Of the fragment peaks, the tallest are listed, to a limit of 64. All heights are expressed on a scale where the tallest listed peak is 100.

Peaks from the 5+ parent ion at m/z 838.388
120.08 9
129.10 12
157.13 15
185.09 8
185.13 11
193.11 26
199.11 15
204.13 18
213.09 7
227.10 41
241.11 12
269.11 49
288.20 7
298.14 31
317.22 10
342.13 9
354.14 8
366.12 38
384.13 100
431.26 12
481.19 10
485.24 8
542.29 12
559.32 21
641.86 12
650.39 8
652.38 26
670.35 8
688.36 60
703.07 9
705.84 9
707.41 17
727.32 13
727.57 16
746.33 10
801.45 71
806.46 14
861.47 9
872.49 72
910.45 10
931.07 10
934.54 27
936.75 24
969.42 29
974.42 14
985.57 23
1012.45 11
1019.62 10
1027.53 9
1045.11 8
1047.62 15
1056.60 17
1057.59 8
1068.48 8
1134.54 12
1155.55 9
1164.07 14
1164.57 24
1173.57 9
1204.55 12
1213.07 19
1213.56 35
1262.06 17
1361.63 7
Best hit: unassigned

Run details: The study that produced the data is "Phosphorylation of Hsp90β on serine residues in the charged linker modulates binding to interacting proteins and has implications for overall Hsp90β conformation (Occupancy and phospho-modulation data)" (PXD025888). The sample under study is from Homo sapiens. The spectra were recorded on Orbitrap Fusion.